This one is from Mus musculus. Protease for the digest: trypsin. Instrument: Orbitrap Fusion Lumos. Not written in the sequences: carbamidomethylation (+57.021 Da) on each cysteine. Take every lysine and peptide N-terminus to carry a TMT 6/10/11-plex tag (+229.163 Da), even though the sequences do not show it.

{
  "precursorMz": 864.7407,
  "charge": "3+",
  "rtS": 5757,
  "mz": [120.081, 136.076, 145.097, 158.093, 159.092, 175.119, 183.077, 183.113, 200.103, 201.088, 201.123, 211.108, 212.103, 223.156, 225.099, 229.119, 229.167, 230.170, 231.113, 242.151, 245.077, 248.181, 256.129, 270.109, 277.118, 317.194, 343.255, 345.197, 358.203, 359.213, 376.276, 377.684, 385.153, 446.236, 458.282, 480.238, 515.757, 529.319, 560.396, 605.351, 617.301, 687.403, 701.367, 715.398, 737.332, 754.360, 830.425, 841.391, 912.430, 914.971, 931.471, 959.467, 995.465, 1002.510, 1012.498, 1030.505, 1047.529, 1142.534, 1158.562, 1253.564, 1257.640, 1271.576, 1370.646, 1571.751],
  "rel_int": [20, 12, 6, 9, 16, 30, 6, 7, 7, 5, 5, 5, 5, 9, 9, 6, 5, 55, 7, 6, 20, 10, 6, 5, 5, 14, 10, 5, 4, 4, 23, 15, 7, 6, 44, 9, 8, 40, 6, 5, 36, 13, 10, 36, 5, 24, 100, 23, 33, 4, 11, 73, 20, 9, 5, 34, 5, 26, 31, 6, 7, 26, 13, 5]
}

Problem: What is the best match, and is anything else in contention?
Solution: LDAWDEAQVEFM(ox)ASHGNEAAR
Probability correct: 0.99
Lower-ranked matches: n/a

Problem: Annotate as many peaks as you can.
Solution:
830.425	b5+
959.467	b6+
230.170	cleaved tag
458.282	b2+
529.319	b3+
715.398	b4+
617.301	y6+
1030.505	b7+
912.430	y9+
1158.562	b8+
175.119	y1+
1142.534	y11-CH4SO+
1271.576	y12-CH4SO+
754.360	y7+
841.391	y8+
120.081	Imm-F
995.465	y10-CH4SO+
245.077	internal DE
159.092	Imm-W
377.684	y7++
317.194	y3+
687.403	a4+
1370.646	y13-CH4SO+
931.471	a6+
343.255	b1+
225.099	internal SH
158.093	y1-NH3+
1002.510	a7+
200.103	internal AQ
1257.640	b9+
229.119	internal VE
446.236	y4+
183.077	internal EA-H2O
277.118	internal EF
737.332	y7-NH3+
201.123	internal VE-CO
1012.498	b7-H2O+
201.088	internal EA
211.108	internal VE-H2O